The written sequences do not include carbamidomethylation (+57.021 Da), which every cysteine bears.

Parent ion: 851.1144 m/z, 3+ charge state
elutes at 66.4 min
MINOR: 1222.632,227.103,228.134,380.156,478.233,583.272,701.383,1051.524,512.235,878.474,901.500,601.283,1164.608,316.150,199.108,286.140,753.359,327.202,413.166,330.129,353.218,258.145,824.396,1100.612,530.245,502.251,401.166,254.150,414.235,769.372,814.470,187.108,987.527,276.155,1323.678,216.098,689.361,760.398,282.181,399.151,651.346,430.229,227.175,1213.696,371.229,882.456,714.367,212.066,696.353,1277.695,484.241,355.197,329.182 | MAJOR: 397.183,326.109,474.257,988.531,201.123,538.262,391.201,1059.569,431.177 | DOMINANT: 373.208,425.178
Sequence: SLDDVALSVINTTYASSLNLTPEK [90%]
Elemental formula: C111H183N27O41
Calculated mass: 2550.3065 Da
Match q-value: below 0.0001
Protein: Lipoprotein (metQ, B6EHZ4)
Species: Aliivibrio salmonicida
Stretches of unproven order: S1-L2, S8-T12, N19-L20, E23-K24
Fragment ions: y3++ 187.108, internal-TP 199.108, b2 201.123, internal-NT 216.098, internal-PE 227.103, internal-IN 228.134, y2-H2O 258.145, y2 276.155, internal-DVA 286.140, b3 316.150, internal-VIN 327.202, internal-INT 329.182, internal-DDV 330.129, y3-H2O 355.197, internal-VALS 371.229, y3 373.208, internal-DDVA 401.166, b4-H2O 413.166, internal-SVIN 414.235, internal-INTT 430.229, b4 431.177, y4 474.257, a5 502.251, b5-H2O 512.235, b5 530.245, b6-H2O 583.272, b6 601.283, b7-H2O 696.353, y6 701.383, b7 714.367, y7 814.470, b9-H2O 882.456, y8 901.500, y9 988.531, y10 1059.569, y11 1222.632, y12 1323.678

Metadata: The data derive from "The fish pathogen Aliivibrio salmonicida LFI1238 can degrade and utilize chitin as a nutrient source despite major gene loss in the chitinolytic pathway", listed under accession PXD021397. Material from Aliivibrio salmonicida LFI1238 was analysed. Sample details: strain: LFI1238; medium: minimal medium with 1% beta-chitin as sole carbon source; time: mid-exponential phase. The digestion used trypsin. For these measurements the instrument was Q Exactive and fragmentation was done by HCD.